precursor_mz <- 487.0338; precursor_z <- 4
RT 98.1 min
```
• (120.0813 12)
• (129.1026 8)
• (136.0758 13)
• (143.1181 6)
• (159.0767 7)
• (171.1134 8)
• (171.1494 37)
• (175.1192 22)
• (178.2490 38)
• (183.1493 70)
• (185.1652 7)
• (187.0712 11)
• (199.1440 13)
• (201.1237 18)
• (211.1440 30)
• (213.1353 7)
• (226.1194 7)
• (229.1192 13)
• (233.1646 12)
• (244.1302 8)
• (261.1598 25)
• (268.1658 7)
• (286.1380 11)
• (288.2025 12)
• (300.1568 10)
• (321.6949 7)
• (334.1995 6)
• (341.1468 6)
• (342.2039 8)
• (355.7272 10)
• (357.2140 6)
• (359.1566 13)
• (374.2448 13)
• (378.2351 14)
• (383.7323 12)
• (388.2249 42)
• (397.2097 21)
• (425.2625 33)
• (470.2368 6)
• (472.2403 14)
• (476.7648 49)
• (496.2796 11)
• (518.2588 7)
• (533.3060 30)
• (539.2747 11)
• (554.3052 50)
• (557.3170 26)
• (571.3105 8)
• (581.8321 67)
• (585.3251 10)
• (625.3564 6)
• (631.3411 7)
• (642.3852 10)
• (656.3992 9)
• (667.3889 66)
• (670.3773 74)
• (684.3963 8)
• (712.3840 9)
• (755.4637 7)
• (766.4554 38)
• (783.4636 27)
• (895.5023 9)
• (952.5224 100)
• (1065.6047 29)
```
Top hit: VVDKDLLPLGEVLEHLR (confidence 99%)
Theoretical neutral mass: 1944.1044 Da | Precursor mass error: +0.9 ppm | Cleavages seen: 12 of 16 | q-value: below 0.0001 | Order taken from the database: D3-L6
Labelled peaks:
- 143.1181: internal LG-CO
- 159.0767: internal GE-CO
- 171.1134: internal LG
- 171.1494: a2+
- 175.1192: y1+
- 183.1493: internal LP-CO
- 187.0712: internal GE
- 199.1440: b2+
- 201.1237: internal DL-CO
- 211.1440: internal LP
- 213.1353: y3++
- 229.1192: internal DL
- 244.1302: internal DK
- 268.1658: internal PLG
- 286.1380: internal GEV
- 288.2025: y2+
- 300.1568: internal LGE
- 334.1995: y5++
- 342.2039: internal DLL
- 357.2140: internal KDL
- 359.1566: internal DKD
- 383.7323: y6++
- 388.2249: y10+++
- 397.2097: internal PLGE
- 425.2625: y3+
- 472.2403: internal DKDL
- 476.7648: y8++
- 496.2796: internal PLGEV
- 533.3060: y9++
- 554.3052: y4+
- 581.8321: y10++
- 642.3852: a6+
- 667.3889: y5+
- 670.3773: b6+
- 755.4637: a7+
- 766.4554: y6+
- 783.4636: b7+
- 895.5023: y7+
- 952.5224: y8+
- 1065.6047: y9+

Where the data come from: The specimen is from Moorella thermoacetica ATCC 39073. Recorded for this sample: strain: ATCC 39073. The peptides result from digestion with trypsin. For these measurements the instrument was Orbitrap Fusion Lumos and fragmentation was done by HCD.